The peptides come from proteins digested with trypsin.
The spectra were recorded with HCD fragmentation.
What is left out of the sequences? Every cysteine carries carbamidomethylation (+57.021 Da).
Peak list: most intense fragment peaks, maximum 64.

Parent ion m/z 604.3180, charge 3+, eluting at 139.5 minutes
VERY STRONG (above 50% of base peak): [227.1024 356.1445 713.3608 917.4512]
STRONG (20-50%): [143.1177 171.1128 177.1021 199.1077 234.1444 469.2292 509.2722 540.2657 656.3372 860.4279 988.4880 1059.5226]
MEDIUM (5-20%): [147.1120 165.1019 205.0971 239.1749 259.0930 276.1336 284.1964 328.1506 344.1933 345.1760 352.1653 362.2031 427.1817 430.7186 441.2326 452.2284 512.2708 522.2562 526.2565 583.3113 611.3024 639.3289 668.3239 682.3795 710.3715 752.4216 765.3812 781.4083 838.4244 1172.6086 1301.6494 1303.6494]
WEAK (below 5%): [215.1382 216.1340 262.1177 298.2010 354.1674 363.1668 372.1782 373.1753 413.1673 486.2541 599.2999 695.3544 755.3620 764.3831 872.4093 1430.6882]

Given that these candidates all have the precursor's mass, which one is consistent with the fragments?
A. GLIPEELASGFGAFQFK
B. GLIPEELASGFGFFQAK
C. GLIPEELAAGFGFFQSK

Final answer: C, GLIPEELAAGFGFFQSK. Matched b and y ion counts: 11 for A, 11 for B and 19 for C.

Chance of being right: 99%
Interpreted peaks:
| m/z | ion |
|---|---|
| 713.36 | y6 |
| 356.14 | internal PEE |
| 917.45 | y8 |
| 227.10 | internal PE |
| 509.27 | y4 |
| 988.49 | y9 |
| 469.23 | internal IPEE |
| 143.12 | a2 |
| 1059.52 | y10 |
| 171.11 | b2 |
| 199.11 | internal PE-CO |
| 540.27 | internal PEELA |
| 234.14 | y2 |
| 656.34 | y5 |
| 177.10 | internal GF-CO |
| 860.43 | y7 |
| 362.20 | y3 |
| 276.13 | internal FQ |
| 345.18 | y3-NH3 |
| 1301.65 | y12 |
| 1172.61 | y11 |
| 344.19 | y3-H2O |
| 284.20 | b3 |
| 639.33 | b6 |
| 205.10 | internal GF |
| 611.30 | internal PEELAA |
| 352.17 | internal FGF |
| 752.42 | b7 |
| 430.72 | y7^2 |
| 259.09 | internal EE |
| 147.11 | y1 |
| 372.18 | internal EEL |
| 363.17 | internal FQS |
| 262.12 | internal GFG |
| 1430.69 | y13 |
| 764.38 | y14^2 |
| 695.35 | y6-H2O |
| 354.17 | internal EEL-H2O |
| 216.13 | y2-H2O |